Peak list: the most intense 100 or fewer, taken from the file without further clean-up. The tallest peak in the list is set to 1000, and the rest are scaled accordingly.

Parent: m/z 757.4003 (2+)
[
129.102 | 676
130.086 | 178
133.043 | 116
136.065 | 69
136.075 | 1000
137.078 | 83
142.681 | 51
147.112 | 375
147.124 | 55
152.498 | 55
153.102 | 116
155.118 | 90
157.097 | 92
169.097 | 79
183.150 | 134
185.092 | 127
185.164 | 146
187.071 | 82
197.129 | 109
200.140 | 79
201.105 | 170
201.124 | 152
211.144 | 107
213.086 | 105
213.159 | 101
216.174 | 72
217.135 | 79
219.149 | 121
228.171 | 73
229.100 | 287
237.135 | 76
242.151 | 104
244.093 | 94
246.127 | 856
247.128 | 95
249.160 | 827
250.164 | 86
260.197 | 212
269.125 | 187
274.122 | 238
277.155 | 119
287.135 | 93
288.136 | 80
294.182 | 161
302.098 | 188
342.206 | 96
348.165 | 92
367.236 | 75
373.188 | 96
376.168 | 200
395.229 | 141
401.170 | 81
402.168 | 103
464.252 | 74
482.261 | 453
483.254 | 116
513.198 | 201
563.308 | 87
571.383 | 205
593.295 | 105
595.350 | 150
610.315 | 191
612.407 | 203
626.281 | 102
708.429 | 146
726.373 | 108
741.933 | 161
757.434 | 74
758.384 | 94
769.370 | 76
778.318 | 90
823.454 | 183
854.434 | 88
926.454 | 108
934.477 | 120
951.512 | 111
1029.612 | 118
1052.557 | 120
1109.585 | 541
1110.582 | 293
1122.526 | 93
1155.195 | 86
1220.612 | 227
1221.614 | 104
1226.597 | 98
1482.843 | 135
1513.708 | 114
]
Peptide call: YLQGTQDLISTFK (very strong, 99%)
Elemental formula: C69H108N16O22; Mass error: +2.4 ppm; Intensity explained: 45%; Backbone bonds with an ion: 11 of 12; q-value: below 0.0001; Protein match: Centractin (ARP1, P38696); Protein's organism: Saccharomyces cerevisiae
Peak annotations: y1-H2O 129.10, y1-NH3 130.09, immonium Y 136.08, immonium Y 13C 137.08, y1 147.11, a2 249.16, a2 13C 250.16, QGT-H2O internal 269.13, b2 277.16, QGT internal 287.14, y2 294.18, y3 395.23, y4-H2O 464.25, y4 482.26, y5 595.35, y11-H2O^2+ 610.32, y6 708.43, y7 823.45, y8 951.51, y9 1052.56, y10 1109.59, y10 13C 1110.58, b11 1220.61, b11 13C 1221.61

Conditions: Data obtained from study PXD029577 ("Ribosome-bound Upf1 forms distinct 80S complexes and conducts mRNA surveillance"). This sample is of Saccharomyces cerevisiae origin. Conditions of this sample: method: Orbitrap Fusion Lumos, C-terminal FLAG tag dataset. Enzyme used for proteolysis: trypsin.